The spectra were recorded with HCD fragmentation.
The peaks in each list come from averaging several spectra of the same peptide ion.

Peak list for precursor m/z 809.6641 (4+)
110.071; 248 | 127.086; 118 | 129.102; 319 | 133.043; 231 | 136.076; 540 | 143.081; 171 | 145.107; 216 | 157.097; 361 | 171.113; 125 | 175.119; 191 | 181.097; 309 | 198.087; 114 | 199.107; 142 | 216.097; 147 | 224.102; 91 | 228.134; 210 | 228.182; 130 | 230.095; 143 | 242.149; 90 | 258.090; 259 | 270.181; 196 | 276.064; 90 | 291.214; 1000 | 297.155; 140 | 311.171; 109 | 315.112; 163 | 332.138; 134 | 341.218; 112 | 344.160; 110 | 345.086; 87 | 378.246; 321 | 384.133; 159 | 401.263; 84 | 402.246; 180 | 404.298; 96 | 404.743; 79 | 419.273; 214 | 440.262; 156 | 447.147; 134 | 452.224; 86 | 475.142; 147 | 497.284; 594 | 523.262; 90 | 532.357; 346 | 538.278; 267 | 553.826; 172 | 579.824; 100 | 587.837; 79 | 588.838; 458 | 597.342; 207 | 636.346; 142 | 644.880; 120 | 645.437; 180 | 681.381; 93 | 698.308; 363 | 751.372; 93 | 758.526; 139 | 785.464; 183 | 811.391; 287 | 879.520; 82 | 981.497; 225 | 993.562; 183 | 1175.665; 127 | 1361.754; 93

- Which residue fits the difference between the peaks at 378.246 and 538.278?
  The separation is 160.032, consistent with cysteine (C) with carbamidomethylation at residue mass 160.031.

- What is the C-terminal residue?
  K, lysine.

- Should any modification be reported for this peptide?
  Modified: yes (an iTRAQ 4-plex tag on the N-terminus, an iTRAQ 4-plex tag on K1, carbamidomethylation on C14, carbamidomethylation on C16, carbamidomethylation on C21, carbamidomethylation on C22 and an iTRAQ 4-plex tag on K24).

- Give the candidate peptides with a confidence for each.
  - [iTRAQ4plex]-K[iTRAQ4plex]VEYANISIPTYPC[Carbamidomethyl]GC[Carbamidomethyl]IGILC[Carbamidomethyl]C[Carbamidomethyl]SK[iTRAQ4plex] | 99%

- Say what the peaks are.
  291.214: y1; 378.246: y2; 538.278: y3; 698.308: y4; 811.391: y5; 981.497: y7; 404.743: b4^2; 879.520: b5; 440.262: b5^2; 993.562: b6; 497.284: b6^2; 553.826: b7^2; 597.342: b8^2; 1175.665: b8-18; 644.880: b9-18^2; 171.113: internal-IG; 181.097: internal-PT-18; 199.107: internal-PT; 228.134: internal-NI; 230.095: internal-PC[Carbamidomethyl]-28; 258.090: internal-PC[Carbamidomethyl]; 315.112: internal-PC[Carbamidomethyl]G; 475.142: internal-PC[Carbamidomethyl]GC[Carbamidomethyl]; 133.043: immonium C(cam); 136.076: immonium Y; 145.107: intact tag

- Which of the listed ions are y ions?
  y1, y2, y3, y4, y5 and y7.

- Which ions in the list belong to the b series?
  b4, b5, b6, b7 and b8.